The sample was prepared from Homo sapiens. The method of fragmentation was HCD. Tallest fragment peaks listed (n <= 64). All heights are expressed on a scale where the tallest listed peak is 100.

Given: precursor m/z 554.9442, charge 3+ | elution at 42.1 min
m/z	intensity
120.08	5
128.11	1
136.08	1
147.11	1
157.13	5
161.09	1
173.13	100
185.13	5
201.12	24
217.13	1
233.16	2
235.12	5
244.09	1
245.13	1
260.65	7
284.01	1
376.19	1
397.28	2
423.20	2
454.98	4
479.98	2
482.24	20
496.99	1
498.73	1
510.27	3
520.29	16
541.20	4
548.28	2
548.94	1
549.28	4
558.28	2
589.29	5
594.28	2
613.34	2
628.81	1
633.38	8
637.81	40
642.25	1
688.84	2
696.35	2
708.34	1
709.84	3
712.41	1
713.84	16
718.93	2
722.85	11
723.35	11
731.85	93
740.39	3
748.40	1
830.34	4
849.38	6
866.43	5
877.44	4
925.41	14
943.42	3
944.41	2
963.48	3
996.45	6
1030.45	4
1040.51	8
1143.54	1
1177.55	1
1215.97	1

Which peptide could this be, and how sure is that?
SISTPHYEDIPFTR, 0.99

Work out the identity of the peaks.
{"120.08": "immonium F", "136.08": "immonium Y", "173.13": "a2", "201.12": "b2", "217.13": "internal PF-CO", "235.12": "internal PH", "245.13": "internal PF", "260.65": "y4^2", "520.29": "y4", "548.94": "parent-H2O^3", "589.29": "y9^2", "628.81": "y10-H2O^2", "633.38": "y5", "637.81": "y10^2", "642.25": "internal PHYED", "722.85": "y12-H2O^2", "723.35": "y12-NH3^2", "731.85": "y12^2", "748.40": "y6", "877.44": "y7", "1030.45": "b9", "1040.51": "y8", "1143.54": "b10", "1177.55": "y9"}

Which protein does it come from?
Peroxisome proliferator-activated receptor gamma (PPARG, P37231), residues 72 to 85.

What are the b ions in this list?
b2, b9 and b10.